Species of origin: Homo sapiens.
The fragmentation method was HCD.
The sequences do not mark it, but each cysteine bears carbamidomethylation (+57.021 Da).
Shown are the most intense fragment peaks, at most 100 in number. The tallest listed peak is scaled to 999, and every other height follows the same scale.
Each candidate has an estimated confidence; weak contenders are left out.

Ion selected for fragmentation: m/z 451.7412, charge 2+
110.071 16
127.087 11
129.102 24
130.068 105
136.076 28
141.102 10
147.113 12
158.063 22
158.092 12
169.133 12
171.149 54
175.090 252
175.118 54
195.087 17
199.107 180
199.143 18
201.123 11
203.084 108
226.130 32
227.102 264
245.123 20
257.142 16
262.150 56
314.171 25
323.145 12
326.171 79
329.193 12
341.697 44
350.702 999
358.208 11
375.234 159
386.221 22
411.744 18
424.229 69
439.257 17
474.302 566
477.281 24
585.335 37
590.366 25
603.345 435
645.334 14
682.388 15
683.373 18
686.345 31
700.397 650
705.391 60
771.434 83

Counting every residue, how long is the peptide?
It contains 8 residues.

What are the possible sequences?
MAPEVISR (confidence 99%)

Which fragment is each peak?
- 175.118: y1
- 262.150: y2
- 375.234: y3
- 474.302: y4
- 603.345: y5
- 700.397: y6
- 350.702: y6^2
- 771.434: y7
- 386.221: y7^2
- 203.084: b2
- 158.092: y1-17
- 245.123: y2-17
- 358.208: y3-17
- 585.335: y5-18
- 682.388: y6-18
- 683.373: y6-17
- 341.697: y6-18^2
- 175.090: a2
- 199.107: int PE-28
- 201.123: int IS
- 227.102: int PE
- 326.171: int PEV
- 439.257: int PEVI

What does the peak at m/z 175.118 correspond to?
mz=175.118; ion=y1; description=the last residue (R), charge 1+

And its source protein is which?
Serine/threonine-protein kinase PAK 5 (PAK5, Q9P286), residues 610 to 617; it is shared, with other genes numbering 1.

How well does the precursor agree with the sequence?
We calculate m/z 451.7418, so the error is -1.4 ppm.

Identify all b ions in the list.
b2.